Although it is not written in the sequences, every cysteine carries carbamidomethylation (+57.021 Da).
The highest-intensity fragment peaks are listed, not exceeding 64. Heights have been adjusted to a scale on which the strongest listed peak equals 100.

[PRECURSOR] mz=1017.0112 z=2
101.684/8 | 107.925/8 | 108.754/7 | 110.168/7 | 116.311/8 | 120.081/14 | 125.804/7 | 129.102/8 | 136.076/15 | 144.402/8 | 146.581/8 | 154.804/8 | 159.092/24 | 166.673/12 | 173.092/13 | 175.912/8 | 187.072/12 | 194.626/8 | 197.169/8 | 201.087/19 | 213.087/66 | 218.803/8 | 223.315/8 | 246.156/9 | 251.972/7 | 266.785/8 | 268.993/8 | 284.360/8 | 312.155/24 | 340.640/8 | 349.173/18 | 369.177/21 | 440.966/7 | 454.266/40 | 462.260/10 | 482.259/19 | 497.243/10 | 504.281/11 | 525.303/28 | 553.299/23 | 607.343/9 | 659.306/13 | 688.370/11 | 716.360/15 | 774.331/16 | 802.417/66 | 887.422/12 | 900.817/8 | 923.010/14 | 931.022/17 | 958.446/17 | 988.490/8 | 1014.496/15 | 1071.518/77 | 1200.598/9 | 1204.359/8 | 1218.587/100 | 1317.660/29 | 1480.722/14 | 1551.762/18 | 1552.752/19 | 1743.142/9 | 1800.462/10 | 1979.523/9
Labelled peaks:
mz,ion
246.156,y2 +AR
802.417,y8
1014.496,y10 +PD
1071.518,y11 +G
1218.587,y12 +F
1317.660,y13 +V
1480.722,y14 +Y
1551.762,y15 +A
213.087,b2 +PD
312.155,b3 +V
369.177,b4 +G
482.259,b5 +L
553.299,b6 +A
716.360,b7 +Y
454.266,a5
525.303,a6
688.370,a7
187.072,internal DA
120.081,immonium F
136.076,immonium Y
Hits:
1. PDVGLAYVFGPDANSGQVAR	0.99
PTMs: none; Elemental formula: C90H137N25O29; Cleavages seen: 11 of 19; From protein: Collagen alpha-1(XVIII) chain (COL18A1, P39060); Taxon: Homo sapiens; Observed mass: 2032.008 Da

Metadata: The biological source of the sample is Homo sapiens. Experimental condition: clinical group: histologically normal; time: adult; material: kidney; extract: basic reversed-phase peptide fractionation; method: basic reversed-phase fractionation, LTQ Orbitrap Velos; fraction: 08. Fragmentation used: HCD.